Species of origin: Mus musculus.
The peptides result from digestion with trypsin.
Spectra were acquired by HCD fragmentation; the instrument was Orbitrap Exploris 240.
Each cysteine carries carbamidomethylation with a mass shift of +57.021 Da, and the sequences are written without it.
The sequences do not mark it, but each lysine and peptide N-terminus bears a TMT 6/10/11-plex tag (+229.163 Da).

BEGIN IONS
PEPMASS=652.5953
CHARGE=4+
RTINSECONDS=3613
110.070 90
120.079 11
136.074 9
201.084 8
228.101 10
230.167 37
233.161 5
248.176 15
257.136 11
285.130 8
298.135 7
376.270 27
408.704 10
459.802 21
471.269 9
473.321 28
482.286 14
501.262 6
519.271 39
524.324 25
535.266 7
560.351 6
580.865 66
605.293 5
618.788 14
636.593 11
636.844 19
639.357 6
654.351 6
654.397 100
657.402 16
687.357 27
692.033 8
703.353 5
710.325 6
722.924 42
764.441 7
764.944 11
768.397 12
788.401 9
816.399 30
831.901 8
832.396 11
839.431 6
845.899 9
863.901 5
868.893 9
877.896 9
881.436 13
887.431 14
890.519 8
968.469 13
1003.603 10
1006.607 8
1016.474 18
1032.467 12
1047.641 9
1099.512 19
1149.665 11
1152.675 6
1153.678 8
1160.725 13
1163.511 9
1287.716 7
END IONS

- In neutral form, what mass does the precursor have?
  2606.352 Da; that is (m/z − 1.00728) times 4.

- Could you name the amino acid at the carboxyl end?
  The residue is lysine (K).

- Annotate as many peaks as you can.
  376.27: y_1, 459.80: y_4²⁺, 1047.64: y_5, 524.32: y_5²⁺, 1160.73: y_6, 580.87: y_6²⁺, 654.40: y_7²⁺, 722.92: y_8²⁺, 482.29: y_8³⁺, 519.27: b_3, 687.36: b_5, 816.40: b_6, 887.43: b_7, 1016.47: b_8, 1163.51: b_9, 501.26: b_3-H2O, 1099.51: b_9-CH4SO, 788.40: a_6, 636.59: parent-CH4SO⁴⁺, 201.08: internal AE, 257.14: internal HF-CO, 285.13: internal HF, 298.14: internal PAE, 110.07: imm. H, 120.08: imm. F, 230.17: tag ion, 636.84: parent-CH4SO⁴⁺ iso1

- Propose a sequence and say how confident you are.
  GMTPAEAEM(+15.99)HFLENAKK
Match confidence: 99%
Alternative assignments: n/a

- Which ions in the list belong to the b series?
  b3, b5, b6, b7, b8 and b9.

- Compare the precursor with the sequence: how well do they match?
  Theory gives m/z 652.6024; the error is then -10.9 ppm.